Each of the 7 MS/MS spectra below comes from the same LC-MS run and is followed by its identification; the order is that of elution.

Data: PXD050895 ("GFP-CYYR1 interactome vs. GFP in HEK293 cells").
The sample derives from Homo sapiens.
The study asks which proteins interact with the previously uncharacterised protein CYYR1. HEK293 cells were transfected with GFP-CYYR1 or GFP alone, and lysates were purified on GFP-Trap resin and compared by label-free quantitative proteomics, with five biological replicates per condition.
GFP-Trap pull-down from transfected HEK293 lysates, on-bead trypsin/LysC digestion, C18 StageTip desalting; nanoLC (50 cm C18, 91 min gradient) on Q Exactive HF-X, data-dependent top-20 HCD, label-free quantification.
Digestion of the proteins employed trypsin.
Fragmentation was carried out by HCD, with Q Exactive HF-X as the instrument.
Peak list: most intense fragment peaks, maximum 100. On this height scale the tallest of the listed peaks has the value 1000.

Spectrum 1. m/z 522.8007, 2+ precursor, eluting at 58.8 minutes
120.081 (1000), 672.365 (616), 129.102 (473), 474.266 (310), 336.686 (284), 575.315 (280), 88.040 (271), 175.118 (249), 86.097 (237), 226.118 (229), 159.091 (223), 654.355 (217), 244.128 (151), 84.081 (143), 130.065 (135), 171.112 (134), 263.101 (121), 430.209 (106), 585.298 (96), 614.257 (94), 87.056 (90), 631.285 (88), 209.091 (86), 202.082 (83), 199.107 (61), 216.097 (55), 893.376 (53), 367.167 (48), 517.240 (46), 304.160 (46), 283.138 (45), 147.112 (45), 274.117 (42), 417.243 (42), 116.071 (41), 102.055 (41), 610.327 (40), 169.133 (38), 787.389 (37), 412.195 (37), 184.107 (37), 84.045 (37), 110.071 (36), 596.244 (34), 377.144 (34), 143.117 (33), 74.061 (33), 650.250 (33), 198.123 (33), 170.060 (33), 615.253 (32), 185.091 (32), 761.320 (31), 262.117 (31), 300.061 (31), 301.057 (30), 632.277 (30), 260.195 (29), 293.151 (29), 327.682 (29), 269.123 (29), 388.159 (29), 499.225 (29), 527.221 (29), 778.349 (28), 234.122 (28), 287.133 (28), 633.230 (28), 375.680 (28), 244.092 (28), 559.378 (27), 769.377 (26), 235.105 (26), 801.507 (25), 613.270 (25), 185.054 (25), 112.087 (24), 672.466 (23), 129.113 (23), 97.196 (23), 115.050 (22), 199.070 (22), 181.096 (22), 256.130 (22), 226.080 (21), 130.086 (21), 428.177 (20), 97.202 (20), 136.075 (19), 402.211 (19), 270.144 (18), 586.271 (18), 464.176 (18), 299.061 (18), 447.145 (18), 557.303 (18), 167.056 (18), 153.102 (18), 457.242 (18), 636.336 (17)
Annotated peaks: 147.112 (y1) | 260.195 (y2) | 559.378 (y5) | 672.466 (y6) | 801.507 (y7) | 244.092 (b2) | 129.102 (y1-H2O) | 130.086 (y1-NH3) | 226.080 (b2-H2O) | 87.056 (a1) | 216.097 (a2) | 84.045 (E-H2O immonium) | 84.081 (K-NH3 immonium) | 86.097 (L/I immonium) | 102.055 (E immonium)
First choice: NEELSVLLK (very likely, 90%)
PTMs: none; Chemical formula: C46H81N11O16; Monoisotopic mass: 1043.5863 Da; Bonds covered: 5 of 8; Precursor neutral mass: 1043.587 Da
Probably co-isolated: DKWSNFDPTGLER, 3+, precursor 522.25. Ions: 175.118 (y1) | 244.128 (b2) | 304.160 (y2) | 417.243 (y3) | 430.209 (b3) | 474.266 (y4) | 517.240 (b4) | 575.315 (y5) | 631.285 (b5) | 672.365 (y6) | 778.349 (b6) | 787.389 (y7) | 893.376 (b7)

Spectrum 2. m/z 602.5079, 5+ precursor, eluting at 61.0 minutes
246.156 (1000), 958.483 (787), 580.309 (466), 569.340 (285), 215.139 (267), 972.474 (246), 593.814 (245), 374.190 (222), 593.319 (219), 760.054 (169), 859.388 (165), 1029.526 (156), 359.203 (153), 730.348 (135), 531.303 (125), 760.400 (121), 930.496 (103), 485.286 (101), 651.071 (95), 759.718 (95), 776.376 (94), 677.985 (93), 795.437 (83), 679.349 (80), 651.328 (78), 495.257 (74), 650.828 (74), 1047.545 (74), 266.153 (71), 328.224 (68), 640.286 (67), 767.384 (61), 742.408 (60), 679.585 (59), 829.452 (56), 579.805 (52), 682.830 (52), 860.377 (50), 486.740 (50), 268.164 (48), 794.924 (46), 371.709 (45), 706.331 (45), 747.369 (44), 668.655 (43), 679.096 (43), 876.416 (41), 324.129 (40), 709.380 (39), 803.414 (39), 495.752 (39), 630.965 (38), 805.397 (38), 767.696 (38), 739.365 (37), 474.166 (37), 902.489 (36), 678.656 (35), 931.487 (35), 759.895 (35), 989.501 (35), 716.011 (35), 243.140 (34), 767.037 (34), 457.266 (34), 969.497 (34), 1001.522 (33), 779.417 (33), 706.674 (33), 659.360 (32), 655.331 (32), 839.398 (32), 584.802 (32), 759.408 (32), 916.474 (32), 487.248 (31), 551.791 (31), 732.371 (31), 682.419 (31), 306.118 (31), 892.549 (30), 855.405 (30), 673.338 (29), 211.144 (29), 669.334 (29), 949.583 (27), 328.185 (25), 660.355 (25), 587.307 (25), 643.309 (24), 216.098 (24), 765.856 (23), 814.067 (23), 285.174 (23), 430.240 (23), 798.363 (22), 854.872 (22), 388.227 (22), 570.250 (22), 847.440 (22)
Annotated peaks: 359.203 (y3) | 569.340 (y5) | 285.174 (y5^2) | 682.419 (y6) | 892.549 (y8) | 949.583 (y9) | 759.718 (y21^3) | 805.397 (y22^3) | 732.371 (b7) | 706.331 (b20^3) | 776.376 (b22^3) | 814.067 (b23^3) | 916.474 (b26^3) | 268.164 (a3) | 760.054 (y21^3+i)
First choice: [Gln->pyro-Glu]-QAILGEHPSSFRHDGYGSHGPLLPLPSR (very likely, 90%)
PTMs: cyclisation to pyroglutamate on the N-terminus; Chemical formula: C135H202N40O39; Monoisotopic mass: 3007.5053 Da; Bonds covered: 8 of 27; Precursor neutral mass: 3007.503 Da

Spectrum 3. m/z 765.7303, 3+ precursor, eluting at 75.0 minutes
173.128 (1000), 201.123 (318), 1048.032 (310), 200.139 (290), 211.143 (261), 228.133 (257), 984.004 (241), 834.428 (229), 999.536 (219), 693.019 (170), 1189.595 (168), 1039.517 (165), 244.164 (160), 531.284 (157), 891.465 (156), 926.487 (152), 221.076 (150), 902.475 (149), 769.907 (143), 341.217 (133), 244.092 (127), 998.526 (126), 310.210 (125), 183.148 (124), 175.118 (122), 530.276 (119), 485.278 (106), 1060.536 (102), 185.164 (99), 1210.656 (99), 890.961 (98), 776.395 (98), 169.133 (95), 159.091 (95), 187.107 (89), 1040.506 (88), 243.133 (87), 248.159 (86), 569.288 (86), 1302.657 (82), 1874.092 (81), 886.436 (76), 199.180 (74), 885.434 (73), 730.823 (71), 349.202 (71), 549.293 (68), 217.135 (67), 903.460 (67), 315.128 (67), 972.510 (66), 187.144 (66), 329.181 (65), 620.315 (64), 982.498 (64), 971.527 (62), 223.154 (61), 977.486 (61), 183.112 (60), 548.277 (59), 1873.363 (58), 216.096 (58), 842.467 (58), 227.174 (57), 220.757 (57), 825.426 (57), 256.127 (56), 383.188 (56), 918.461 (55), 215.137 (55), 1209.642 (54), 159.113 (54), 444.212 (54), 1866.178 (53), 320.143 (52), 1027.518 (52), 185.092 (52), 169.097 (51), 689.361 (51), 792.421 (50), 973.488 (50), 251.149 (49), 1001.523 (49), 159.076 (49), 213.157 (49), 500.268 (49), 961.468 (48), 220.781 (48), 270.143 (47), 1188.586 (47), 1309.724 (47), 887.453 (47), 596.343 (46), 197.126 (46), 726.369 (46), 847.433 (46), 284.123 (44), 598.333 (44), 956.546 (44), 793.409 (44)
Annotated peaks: 248.159 (y2) | 349.202 (y3) | 569.288 (y5) | 620.315 (y11^2) | 769.907 (y14^2) | 834.428 (y15^2) | 890.961 (y16^2) | 926.487 (y17^2) | 984.004 (y18^2) | 1048.032 (y19^2) | 201.123 (b2) | 329.181 (b3) | 825.426 (y15-H2O^2) | 183.112 (b2-H2O) | 1039.517 (b10-NH3) | 173.128 (a2) | 315.128 (internal-QDA) | 891.465 (y16^2+i)
First choice: TVQDALESLVARESVQGYTTK (near certain, 99%)
PTMs: none; Chemical formula: C98H163N27O36; Monoisotopic mass: 2294.1754 Da; Bonds covered: 10 of 20; Precursor neutral mass: 2294.169 Da

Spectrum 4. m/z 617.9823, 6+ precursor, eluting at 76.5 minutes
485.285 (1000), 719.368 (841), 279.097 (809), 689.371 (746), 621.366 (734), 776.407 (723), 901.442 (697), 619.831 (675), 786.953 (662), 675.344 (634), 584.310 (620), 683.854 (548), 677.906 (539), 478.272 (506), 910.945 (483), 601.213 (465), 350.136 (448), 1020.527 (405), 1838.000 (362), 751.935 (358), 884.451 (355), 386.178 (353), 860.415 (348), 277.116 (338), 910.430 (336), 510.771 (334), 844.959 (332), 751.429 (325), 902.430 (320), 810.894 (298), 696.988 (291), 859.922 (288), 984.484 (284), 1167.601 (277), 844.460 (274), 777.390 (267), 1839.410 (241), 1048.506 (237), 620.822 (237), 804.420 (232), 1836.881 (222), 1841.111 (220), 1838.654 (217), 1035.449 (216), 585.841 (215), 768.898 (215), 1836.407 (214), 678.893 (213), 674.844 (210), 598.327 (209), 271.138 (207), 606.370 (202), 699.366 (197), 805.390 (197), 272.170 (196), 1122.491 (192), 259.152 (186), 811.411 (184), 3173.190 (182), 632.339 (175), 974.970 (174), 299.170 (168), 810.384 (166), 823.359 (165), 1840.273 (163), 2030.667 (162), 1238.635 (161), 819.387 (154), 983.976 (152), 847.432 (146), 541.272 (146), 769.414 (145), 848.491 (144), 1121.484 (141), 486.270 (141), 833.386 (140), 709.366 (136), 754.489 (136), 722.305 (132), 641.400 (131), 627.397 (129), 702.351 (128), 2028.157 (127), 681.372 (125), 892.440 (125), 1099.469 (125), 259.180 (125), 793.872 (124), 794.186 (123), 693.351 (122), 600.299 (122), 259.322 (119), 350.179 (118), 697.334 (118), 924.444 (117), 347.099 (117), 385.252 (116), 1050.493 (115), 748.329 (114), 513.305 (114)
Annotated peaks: 478.272 (y4) | 606.370 (y5) | 848.491 (y7) | 1020.527 (y9) | 510.771 (y9^2) | 1167.601 (y10) | 584.310 (y10^2) | 1238.635 (y11) | 619.831 (y11^2) | 683.854 (y12^2) | 719.368 (y13^2) | 768.898 (y14^2) | 804.420 (y15^2) | 386.178 (b3) | 598.327 (b5) | 699.366 (b6) | 884.451 (b9) | 810.384 (b16^2) | 859.922 (b17^2) | 910.430 (b18^2) | 983.976 (b19^2) | 1048.506 (b20^2) | 674.844 (y12-H2O^2) | 675.344 (y12-NH3^2) | 860.415 (y16-NH3^2) | 984.484 (y18-NH3^2) | 681.372 (b6-H2O) | 901.442 (b18-H2O^2) | 974.970 (b19-H2O^2) | 271.138 (internal-AQA) | 299.170 (internal-VAQ)
First choice: FTHVLTAGGIGPTHDDVTFEAVAQAFGDELKPHPK (very likely, 90%)
PTMs: none; Chemical formula: C168H252N44O51; Monoisotopic mass: 3701.8478 Da; Bonds covered: 18 of 34; Precursor neutral mass: 3701.850 Da

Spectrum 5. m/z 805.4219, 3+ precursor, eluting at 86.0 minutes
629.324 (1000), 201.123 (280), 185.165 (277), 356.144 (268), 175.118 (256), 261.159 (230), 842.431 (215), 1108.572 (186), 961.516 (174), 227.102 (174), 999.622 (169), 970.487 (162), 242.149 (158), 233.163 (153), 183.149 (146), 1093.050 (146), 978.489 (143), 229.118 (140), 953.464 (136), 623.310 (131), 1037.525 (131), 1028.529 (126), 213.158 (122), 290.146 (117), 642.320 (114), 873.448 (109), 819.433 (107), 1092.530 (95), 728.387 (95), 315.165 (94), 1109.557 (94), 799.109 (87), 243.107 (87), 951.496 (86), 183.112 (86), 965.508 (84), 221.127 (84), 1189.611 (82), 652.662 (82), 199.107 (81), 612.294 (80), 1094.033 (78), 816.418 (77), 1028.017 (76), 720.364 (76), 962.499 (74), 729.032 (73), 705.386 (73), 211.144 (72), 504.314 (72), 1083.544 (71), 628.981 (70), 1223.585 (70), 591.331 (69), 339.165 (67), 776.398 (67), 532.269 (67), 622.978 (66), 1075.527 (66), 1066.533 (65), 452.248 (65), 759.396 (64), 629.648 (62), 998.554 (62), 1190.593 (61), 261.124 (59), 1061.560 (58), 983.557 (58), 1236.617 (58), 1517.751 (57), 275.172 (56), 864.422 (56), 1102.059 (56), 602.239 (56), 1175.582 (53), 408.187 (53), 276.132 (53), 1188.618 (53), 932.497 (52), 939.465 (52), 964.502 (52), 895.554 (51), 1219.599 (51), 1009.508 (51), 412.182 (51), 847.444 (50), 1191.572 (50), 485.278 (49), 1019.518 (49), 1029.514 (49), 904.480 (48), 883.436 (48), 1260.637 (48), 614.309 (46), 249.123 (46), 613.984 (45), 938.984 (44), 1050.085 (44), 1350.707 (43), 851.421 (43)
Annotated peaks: 275.172 (y2) | 591.331 (y5) | 720.364 (y6) | 819.433 (y7) | 1061.560 (y9) | 1189.611 (y10) | 759.396 (y13^2) | 873.448 (y15^2) | 951.496 (y17^2) | 1037.525 (y19^2) | 213.158 (b2) | 1028.529 (y19-H2O^2) | 1092.530 (y20-H2O^2) | 1093.050 (y20-NH3^2) | 185.165 (a2)
First choice: VIQGDGVDINTLQEIVEGMKQK (near certain, 99%)
PTMs: none; Chemical formula: C103H176N28O36S; Monoisotopic mass: 2413.2523 Da; Bonds covered: 11 of 21; Precursor neutral mass: 2413.244 Da

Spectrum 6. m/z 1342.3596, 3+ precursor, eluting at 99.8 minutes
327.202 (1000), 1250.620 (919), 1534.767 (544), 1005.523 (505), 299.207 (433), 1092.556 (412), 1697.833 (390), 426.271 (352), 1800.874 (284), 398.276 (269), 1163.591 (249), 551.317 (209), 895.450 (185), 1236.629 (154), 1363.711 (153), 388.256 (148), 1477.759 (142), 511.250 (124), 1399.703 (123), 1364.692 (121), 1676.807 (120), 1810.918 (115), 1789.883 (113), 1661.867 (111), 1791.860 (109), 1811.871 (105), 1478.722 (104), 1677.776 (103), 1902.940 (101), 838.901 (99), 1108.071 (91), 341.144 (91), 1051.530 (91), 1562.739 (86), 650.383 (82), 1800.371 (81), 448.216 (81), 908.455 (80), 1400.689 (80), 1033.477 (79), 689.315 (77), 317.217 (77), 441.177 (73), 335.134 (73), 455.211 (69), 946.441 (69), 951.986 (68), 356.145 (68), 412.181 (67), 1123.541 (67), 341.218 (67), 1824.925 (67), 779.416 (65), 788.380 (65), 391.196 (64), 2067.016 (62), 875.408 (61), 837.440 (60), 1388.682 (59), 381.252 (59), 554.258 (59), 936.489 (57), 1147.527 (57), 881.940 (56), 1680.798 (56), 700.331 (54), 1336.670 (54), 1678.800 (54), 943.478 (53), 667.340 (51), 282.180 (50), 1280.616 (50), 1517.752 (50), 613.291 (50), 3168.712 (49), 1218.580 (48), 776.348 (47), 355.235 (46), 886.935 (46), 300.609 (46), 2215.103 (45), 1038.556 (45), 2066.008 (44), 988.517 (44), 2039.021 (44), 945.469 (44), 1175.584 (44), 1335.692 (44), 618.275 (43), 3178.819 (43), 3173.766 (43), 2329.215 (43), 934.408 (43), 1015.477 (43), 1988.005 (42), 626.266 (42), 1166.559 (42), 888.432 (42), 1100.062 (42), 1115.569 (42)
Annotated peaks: 317.217 (y3) | 388.256 (y4) | 551.317 (y5) | 650.383 (y6) | 779.416 (y7) | 908.455 (y8) | 1005.523 (y9) | 1092.556 (y10) | 1163.591 (y11) | 1250.620 (y12) | 1363.711 (y13) | 1477.759 (y14) | 1534.767 (y15) | 1697.833 (y16) | 1810.918 (y17) | 1800.371 (y32^2) | 327.202 (b4) | 426.271 (b5) | 837.440 (b9) | 1988.005 (b18) | 1051.530 (b19^2) | 1108.071 (b20^2) | 299.207 (y3-H2O) | 1517.752 (y15-NH3) | 1680.798 (y16-NH3) | 1791.860 (y32-NH3^2) | 398.276 (a5) | 1336.670 (p-NH3^3) | 335.134 (internal-YGN) | 341.144 (internal-PQD) | 341.218 (internal-NLL) | 355.235 (internal-VGVV) | 356.145 (internal-PEE) | 391.196 (internal-YNL) | 412.181 (internal-PQDA) | 441.177 (internal-YYN) | 448.216 (internal-LYGN) | 455.211 (internal-PEEV) | 511.250 (internal-PQDAV) | 554.258 (internal-IYYN) | 618.275 (internal-PEEVY) | 689.315 (internal-PEEVYA) | 1800.874 (y32^2+i)
First choice: AVGVVPQDAVLFHNTIYYNLLYGNISASPEEVYAVAK (near certain, 99%)
PTMs: none; Chemical formula: C187H282N44O55; Monoisotopic mass: 4024.0622 Da; Bonds covered: 20 of 36; Precursor neutral mass: 4024.057 Da

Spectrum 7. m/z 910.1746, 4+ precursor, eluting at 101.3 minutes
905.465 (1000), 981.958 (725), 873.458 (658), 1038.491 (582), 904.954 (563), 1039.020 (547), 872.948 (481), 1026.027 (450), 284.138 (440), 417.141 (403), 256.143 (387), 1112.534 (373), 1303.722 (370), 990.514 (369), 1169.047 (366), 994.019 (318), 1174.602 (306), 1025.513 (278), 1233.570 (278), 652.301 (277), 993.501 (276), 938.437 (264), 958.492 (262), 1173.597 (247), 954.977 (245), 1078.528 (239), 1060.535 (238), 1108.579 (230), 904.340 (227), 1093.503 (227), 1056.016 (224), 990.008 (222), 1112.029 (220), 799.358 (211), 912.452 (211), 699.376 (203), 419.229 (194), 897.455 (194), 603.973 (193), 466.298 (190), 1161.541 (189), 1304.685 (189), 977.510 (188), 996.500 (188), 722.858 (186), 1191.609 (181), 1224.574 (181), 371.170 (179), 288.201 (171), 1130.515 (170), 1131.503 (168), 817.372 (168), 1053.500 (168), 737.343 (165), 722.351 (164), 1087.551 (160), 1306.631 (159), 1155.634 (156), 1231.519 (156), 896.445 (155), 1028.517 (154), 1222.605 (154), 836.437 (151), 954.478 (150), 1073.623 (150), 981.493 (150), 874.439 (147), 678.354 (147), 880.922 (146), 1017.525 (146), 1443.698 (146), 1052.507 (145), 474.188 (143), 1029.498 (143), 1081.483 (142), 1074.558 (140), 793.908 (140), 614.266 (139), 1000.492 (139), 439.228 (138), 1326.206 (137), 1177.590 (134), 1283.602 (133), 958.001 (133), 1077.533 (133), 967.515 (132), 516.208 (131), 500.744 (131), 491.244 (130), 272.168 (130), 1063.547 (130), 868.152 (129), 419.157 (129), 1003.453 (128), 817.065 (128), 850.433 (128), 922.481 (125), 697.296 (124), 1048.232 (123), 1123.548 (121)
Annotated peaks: 439.228 (y3) | 699.376 (y5) | 836.437 (y6) | 1063.547 (y9) | 1191.609 (y11) | 1306.631 (y12) | 1443.698 (y13) | 722.351 (y13^2) | 880.922 (y16^2) | 938.437 (y17^2) | 981.958 (y18^2) | 1038.491 (y19^2) | 1112.029 (y20^2) | 1169.047 (y21^2) | 1173.597 (y11-H2O) | 1174.602 (y11-NH3) | 1029.498 (y19-H2O^2) | 1224.574 (y22-NH3^2) | 722.858 (y13^2+i) | 1112.534 (y20^2+i)
First choice: GLPWSCSVEDVQNFLSDCTIHDGAAGVHFIYTR (very likely, 90%)
PTMs: none; Chemical formula: C161H237N43O50S2; Monoisotopic mass: 3636.6766 Da; Bonds covered: 13 of 32; Precursor neutral mass: 3636.669 Da